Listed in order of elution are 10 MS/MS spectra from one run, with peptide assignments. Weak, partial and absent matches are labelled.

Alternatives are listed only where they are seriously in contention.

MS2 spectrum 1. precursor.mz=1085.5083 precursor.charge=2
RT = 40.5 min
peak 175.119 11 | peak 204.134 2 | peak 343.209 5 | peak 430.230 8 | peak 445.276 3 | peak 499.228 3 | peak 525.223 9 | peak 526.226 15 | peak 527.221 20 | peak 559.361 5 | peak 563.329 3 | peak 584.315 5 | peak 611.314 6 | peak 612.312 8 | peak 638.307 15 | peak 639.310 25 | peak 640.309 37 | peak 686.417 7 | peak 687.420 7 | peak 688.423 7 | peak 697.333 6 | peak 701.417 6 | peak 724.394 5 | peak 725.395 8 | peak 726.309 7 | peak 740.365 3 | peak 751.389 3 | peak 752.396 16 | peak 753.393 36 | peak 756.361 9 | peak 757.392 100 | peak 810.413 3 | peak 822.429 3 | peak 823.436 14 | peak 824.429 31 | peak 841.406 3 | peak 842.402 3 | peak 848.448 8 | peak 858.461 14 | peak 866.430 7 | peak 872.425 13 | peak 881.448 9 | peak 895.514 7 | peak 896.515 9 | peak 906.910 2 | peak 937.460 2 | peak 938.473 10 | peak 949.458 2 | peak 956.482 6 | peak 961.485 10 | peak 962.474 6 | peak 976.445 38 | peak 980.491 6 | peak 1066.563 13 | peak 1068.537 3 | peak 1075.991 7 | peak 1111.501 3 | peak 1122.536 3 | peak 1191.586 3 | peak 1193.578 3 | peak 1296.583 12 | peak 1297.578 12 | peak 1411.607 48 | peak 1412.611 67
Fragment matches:
175.119: y1 +R
757.392: y8
872.425: y9 +D
756.361: b8
1296.583: b13
1411.607: b14 +D
740.365: y8-NH3
1297.578: y13-H2O
525.223: b6-H2O
1075.991: parent-NH3 2+
526.226: b6-H2O M+1
1412.611: b14 M+1
Potential peptides: {"IGGEEGGRPQEADDPAAGSQAR with an M+2 precursor": 0.55, "anything else": 0.45}

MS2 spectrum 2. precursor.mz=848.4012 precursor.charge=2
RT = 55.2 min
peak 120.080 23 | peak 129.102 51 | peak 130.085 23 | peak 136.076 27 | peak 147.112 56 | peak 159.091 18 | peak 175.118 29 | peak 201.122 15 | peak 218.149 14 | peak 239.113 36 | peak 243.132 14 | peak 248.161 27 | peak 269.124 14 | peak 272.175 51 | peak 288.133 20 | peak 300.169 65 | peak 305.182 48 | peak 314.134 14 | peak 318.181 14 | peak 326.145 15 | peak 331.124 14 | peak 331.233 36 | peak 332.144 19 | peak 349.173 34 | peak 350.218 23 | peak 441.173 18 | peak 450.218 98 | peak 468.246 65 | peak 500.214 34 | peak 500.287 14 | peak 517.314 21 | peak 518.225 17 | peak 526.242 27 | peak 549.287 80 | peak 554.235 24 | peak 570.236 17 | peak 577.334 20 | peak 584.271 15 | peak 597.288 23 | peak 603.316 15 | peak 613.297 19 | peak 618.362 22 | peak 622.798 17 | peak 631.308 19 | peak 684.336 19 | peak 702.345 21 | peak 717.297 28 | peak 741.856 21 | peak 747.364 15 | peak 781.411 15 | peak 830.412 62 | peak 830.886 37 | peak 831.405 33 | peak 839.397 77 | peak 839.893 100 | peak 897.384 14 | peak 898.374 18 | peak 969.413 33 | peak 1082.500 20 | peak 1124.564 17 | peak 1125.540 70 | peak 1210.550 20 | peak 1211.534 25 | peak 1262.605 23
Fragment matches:
147.112: y1 +K
248.161: y2 +T
305.182: y3 +G
468.246: y4 +Y
597.288: y5 +E
781.411: y7 +AL
1125.540: y10 +SQQ[Deamidated]
1262.605: y11 +H
129.102: y1-H2O
130.085: y1-NH3
622.798: y11-H2O 2+
269.124: b3-H2O
554.235: b5-NH3
897.384: b8-H2O
898.374: b8-NH3
969.413: b9-NH3
1082.500: b10-NH3
1210.550: b11-H2O
1211.534: b11-NH3
839.397: parent-H2O 2+
839.893: parent-NH3 2+
120.080: imm. F
136.076: imm. Y
Potential peptides: {"QGTFHSQQ[Deamidated]ALEYGTK": 0.55, "QGTFHSQ[Deamidated]QALEYGTK": 0.45}
The fragments leave the site open.
Source protein: Succinate--CoA ligase [ADP/GDP-forming] subunit alpha, mitochondrial (Suclg1, Q9WUM5)

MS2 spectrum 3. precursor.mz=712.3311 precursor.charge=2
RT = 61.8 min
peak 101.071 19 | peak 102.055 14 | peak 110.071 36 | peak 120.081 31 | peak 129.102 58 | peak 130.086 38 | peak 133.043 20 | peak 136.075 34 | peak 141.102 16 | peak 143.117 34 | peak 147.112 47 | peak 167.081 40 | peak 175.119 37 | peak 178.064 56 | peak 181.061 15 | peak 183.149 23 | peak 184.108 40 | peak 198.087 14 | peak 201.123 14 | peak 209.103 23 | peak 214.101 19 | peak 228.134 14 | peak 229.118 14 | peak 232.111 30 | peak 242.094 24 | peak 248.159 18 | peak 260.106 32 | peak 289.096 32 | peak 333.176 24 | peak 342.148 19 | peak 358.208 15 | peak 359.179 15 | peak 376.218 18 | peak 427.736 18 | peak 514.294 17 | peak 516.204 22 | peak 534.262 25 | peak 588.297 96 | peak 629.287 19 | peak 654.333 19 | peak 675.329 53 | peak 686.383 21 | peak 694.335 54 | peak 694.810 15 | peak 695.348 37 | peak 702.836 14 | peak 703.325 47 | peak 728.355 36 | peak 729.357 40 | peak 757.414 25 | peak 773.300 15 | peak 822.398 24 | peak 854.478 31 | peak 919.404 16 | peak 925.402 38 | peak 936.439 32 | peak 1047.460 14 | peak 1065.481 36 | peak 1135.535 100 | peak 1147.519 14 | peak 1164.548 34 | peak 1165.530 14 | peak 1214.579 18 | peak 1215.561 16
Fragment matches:
147.112: y1 +K
248.159: y2 +T
376.218: y3 +Q
588.297: y5 +PN[Deamidated]
675.329: y6 +S
822.398: y7 +F
936.439: y8 +N
1065.481: y9 +E
1164.548: y10 +V
260.106: b2 +QM
129.102: y1-H2O
130.086: y1-NH3
358.208: y3-H2O
1147.519: y10-NH3
242.094: b2-H2O
342.148: b3-NH3
101.071: a1
232.111: a2
703.325: parent-H2O 2+
102.055: imm. E
120.081: imm. F
Potential peptides: {"QMVENFSPN[Deamidated]QTK": 0.98}
Molecular formula: C60H94N16O22S
Source protein: Neurofascin (Nfasc, Q810U3)
Order not shown by the fragments: Q1-M2, P8-N9

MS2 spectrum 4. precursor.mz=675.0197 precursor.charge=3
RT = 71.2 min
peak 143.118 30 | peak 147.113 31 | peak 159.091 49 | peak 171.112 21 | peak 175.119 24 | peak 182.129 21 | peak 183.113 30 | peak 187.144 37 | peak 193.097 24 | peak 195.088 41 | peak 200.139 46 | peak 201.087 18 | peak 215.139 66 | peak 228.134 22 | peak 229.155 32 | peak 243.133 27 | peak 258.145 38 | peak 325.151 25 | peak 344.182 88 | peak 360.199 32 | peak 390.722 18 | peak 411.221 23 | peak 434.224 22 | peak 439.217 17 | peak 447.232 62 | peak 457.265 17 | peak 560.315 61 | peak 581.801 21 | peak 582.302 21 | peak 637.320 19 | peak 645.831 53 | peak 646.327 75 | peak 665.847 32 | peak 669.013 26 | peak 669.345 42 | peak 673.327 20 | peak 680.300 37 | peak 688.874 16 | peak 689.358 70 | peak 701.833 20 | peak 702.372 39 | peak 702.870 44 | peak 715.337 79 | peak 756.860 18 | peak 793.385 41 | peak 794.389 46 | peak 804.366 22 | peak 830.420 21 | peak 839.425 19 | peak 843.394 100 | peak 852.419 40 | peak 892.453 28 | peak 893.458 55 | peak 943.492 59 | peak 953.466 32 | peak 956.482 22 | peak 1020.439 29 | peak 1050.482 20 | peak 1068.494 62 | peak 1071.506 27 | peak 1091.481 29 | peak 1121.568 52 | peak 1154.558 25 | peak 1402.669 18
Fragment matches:
147.113: y1 +K
434.224: y4 +SAQ[Deamidated]
943.492: y17 2+
195.088: b2 +HG
360.199: b7 2+
581.801: b11 2+
645.831: b12 2+ +Q
702.372: b13 2+ +L
258.145: y2-H2O
637.320: b12-NH3 2+
830.420: b15-NH3 2+
669.013: parent-H2O 3+
669.345: parent-NH3 3+
159.091: imm. W
582.302: b11 2+ M+1
646.327: b12 2+ M+1
702.870: b13 2+ M+1
Potential peptides: {"HGTLRPGVTNEQLWSAQ[Deamidated]K": 0.55, "anything else": 0.45}

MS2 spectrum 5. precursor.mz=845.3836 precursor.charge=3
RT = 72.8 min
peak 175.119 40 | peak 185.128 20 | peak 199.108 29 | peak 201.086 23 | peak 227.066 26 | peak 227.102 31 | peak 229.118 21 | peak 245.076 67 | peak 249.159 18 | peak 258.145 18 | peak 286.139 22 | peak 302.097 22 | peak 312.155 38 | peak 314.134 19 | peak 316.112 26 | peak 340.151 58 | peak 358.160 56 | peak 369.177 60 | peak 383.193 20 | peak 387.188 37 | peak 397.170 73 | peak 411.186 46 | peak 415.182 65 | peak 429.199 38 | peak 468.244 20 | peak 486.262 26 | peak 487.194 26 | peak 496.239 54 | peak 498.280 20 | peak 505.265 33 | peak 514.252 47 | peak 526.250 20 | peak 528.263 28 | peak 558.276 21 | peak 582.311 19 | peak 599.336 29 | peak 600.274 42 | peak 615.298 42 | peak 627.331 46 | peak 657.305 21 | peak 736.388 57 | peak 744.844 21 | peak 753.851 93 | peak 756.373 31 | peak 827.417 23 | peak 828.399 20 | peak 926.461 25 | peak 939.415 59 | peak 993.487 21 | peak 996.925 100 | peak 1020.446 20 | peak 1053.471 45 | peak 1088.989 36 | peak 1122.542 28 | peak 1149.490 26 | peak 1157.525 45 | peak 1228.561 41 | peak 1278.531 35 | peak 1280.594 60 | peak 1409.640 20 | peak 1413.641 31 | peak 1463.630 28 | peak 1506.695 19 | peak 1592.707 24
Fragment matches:
505.265: y4
1020.446: y8
1149.490: y9 +E
1278.531: y10 +E
939.415: y16 2+
996.925: y17 2+ +N[Deamidated]
1053.471: y18 2+ +I
1088.989: y19 2+ +A
245.076: b2 +ED
358.160: b3 +I
429.199: b4 +A
657.305: b6 +IN[Deamidated]
258.145: y2-H2O
387.188: y3-NH3
227.066: b2-H2O
340.151: b3-H2O
411.186: b4-H2O
286.139: int IN[Deamidated]G
302.097: int N[Deamidated]GE
415.182: int IN[Deamidated]GE
Potential peptides: {"EDIAIN[Deamidated]GEVEGKEEEEQETQEK": 0.99}
Molecular formula: C103H164N26O48
Source protein: Neurofilament medium polypeptide (Nefm, P08553)
Order not shown by the fragments: E1-D2, G7-K12, E15-E18, T19-K22

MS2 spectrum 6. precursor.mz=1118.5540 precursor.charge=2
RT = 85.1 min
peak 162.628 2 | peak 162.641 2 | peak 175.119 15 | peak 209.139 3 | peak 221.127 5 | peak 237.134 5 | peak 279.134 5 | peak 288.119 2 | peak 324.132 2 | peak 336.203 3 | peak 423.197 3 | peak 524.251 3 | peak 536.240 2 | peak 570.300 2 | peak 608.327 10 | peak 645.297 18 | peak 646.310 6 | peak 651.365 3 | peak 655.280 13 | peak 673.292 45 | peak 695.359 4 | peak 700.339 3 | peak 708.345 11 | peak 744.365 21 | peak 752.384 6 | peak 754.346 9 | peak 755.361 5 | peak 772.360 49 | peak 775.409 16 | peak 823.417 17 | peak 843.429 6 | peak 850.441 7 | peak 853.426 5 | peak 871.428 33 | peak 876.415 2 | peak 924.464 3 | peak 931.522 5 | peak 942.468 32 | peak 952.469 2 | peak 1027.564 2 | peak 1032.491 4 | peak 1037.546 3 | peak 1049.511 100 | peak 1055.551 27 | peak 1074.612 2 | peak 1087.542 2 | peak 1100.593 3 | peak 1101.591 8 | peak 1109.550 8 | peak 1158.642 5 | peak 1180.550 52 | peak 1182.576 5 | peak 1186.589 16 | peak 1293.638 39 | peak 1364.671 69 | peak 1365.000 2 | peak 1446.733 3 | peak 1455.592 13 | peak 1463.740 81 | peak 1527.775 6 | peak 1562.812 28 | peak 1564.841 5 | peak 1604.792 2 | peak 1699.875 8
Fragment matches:
175.119: y1 +R
608.327: y5
695.359: y6 +S
752.384: y7 +G
823.417: y8 +A
952.469: y9 +E
1049.511: y10 +P
1180.550: y11 +M
1293.638: y12 +L
1364.671: y13 +A
1463.740: y14 +V
1562.812: y15 +V
1699.875: y16 +H
850.441: y16 2+
536.240: b5
673.292: b6 +H
772.360: b7 +V
871.428: b8 +V
942.468: b9 +A
1055.551: b10 +L
1186.589: b11 +M
1032.491: y10-NH3
1446.733: y14-NH3
655.280: b6-H2O
754.346: b7-H2O
853.426: b8-H2O
924.464: b9-H2O
1037.546: b10-H2O
221.127: a2
645.297: a6
744.365: a7
1109.550: parent-NH3 2+
209.139: int HV-CO
237.134: int HV
288.119: int TGE
324.132: int GEH
336.203: int HVV
423.197: int GEHV
Potential peptides: {"TFTGEHVVALMPEAGSPQHAR with an M+1 precursor": 0.99}
Molecular formula: C97H151N29O30S
Source protein: Ganglioside-induced differentiation-associated protein 1-like 1 (Gdap1l1, Q8VE33)
Order not shown by the fragments: T1-E5, P17-A20

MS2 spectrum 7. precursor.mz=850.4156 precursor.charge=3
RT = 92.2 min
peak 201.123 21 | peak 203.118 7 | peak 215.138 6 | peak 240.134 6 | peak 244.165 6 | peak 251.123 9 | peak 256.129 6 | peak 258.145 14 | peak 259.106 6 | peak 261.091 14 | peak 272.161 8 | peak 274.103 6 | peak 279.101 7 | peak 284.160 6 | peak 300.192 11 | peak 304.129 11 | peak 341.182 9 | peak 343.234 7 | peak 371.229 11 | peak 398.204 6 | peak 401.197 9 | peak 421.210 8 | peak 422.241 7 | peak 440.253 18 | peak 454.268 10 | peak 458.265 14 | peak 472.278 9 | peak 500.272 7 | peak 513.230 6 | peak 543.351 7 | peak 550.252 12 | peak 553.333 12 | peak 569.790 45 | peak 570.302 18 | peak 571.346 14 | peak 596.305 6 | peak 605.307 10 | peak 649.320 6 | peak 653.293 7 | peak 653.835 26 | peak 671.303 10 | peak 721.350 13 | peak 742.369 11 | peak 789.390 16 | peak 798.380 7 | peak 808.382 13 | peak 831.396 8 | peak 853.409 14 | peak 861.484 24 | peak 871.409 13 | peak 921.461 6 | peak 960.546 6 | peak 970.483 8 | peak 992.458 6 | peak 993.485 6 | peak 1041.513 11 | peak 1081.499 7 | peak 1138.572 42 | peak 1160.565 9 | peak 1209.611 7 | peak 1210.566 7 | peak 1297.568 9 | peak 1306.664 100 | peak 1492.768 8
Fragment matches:
605.307: y5
742.369: y6 +H
871.409: y7 +Q[Deamidated]
970.483: y8 +V
1041.513: y9 +A
1138.572: y10 +P
569.790: y10 2+
1209.611: y11 +A
1306.664: y12 +P
653.835: y12 2+
1492.768: y14 +SV
274.103: b3 +GDT
671.303: b8
343.234: y3-H2O
458.265: y4-H2O
853.409: y7-H2O
596.305: y11-H2O 2+
653.293: b8-H2O
201.123: int LS
215.138: int TL
240.134: int APA
256.129: int PAS
284.160: int SVP
300.192: int LSV
398.204: int PASAA
Potential peptides: {"GDTPASAAGDTLSVPAPAVQ[Deamidated]HEDTIK": 0.90}
Molecular formula: C108H173N29O42
Order not shown by the fragments: G1-T3, P4-A8, G9-L12, S13-V14, E22-K26

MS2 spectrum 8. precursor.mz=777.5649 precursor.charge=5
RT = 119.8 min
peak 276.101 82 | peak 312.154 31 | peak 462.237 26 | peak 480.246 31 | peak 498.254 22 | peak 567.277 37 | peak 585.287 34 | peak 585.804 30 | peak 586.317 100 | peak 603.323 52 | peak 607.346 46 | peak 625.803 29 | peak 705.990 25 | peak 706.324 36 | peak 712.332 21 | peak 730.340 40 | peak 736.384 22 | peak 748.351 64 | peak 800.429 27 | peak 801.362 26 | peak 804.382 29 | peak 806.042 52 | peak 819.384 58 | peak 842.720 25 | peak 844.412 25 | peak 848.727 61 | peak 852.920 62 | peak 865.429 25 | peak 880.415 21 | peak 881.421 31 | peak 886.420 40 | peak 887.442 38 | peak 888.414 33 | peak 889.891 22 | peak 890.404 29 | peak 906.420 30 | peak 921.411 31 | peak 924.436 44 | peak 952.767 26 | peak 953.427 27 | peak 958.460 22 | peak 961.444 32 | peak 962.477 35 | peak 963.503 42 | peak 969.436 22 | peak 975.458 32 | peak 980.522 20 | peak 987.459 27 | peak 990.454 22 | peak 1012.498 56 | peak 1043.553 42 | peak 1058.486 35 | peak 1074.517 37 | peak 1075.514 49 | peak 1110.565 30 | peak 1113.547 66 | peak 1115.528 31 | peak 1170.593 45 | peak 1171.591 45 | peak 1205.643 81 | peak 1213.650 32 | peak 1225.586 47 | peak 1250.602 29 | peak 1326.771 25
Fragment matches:
607.346: y5
736.384: y6 +E
865.429: y7 +E
1012.498: y8 +F
1113.547: y9 +T
1250.602: y10 +H
625.803: y10 2+
804.382: y13 2+ +PPY
852.920: y14 2+ +P
886.420: y22 3+
924.436: b24 3+
844.412: y14-NH3 2+
Potential peptides: {"REVM[Oxidation]SVSYASTNLEWLHGCPPPYHTFEEPTYVK": 0.85, "anything else": 0.15}
Molecular formula: C176H255N43O53S2
Order not shown by the fragments: R1-T11, N12-C19, P21-Y23, P29-K33

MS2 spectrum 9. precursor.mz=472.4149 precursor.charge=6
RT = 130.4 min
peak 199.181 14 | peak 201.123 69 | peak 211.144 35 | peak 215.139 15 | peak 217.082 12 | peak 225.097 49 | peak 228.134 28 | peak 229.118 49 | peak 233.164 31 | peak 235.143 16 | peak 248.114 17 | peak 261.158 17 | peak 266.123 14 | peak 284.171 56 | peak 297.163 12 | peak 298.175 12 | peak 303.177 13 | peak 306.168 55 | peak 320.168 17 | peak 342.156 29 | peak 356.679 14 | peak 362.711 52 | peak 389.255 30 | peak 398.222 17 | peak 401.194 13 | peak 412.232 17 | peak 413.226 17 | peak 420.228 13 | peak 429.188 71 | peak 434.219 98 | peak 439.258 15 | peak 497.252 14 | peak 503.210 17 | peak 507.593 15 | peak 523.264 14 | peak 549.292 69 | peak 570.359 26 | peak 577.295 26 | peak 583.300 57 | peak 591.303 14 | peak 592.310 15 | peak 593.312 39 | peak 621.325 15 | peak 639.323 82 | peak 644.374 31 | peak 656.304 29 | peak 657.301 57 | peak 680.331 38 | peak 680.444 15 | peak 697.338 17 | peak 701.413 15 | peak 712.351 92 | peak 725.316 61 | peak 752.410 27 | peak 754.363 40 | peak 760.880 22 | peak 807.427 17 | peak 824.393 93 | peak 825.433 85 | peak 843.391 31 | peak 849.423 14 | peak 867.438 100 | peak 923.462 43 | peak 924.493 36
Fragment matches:
284.171: y2 +HK
412.232: y3 +Q
549.292: y4 +H
712.351: y5 +Y
356.679: y5 2+
825.433: y6 +L
413.226: y6 2+
924.493: y7 +V
760.880: y13 2+
507.593: y13 3+
583.300: y16 3+ +GGL
342.156: b3 +FGH
429.188: b4 +S
639.323: b6 +PL
320.168: b6 2+
752.410: b7 +I
867.438: b8 +N[Deamidated]
434.219: b8 2+
621.325: b6-H2O
849.423: b8-H2O
401.194: a4
201.123: int LS
211.144: int PL
215.139: int LT
225.097: int HS
228.134: int GGL
229.118: int IN[Deamidated]
266.123: int HQ
298.175: int SPL
439.258: int PLIN[Deamidated]
Potential peptides: {"FGHSPLIN[Deamidated]LTGGLSHASDVVLYHQHK with an M+1 precursor": 0.90}
Molecular formula: C128H194N36O37
Source protein: Prolow-density lipoprotein receptor-related protein 1 (Lrp1, Q91ZX7)
Order not shown by the fragments: F1-H3, P5-L6, L9-T10, G11-L13, S14-V19, H25-K26

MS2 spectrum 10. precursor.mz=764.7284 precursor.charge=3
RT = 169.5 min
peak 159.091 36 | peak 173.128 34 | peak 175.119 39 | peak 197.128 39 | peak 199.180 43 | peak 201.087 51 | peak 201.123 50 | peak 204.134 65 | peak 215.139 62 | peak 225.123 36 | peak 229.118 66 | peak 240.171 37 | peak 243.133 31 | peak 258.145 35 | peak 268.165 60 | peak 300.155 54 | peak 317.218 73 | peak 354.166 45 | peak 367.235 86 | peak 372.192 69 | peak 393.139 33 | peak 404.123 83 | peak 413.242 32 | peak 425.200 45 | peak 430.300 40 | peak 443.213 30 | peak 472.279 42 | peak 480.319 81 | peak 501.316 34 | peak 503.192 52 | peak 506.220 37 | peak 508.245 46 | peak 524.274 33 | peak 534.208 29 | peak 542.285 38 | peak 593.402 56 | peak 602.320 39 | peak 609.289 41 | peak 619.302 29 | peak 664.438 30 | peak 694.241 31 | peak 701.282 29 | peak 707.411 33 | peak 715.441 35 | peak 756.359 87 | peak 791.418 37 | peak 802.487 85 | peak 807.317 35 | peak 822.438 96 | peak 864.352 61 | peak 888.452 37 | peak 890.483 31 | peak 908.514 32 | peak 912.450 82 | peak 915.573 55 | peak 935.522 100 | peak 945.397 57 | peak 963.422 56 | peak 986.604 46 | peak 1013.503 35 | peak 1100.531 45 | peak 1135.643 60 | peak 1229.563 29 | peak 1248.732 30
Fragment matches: none
Potential peptides: none found

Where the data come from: This one is from Mus musculus. Enzyme: trypsin. These are HCD spectra acquired on Q Exactive Plus.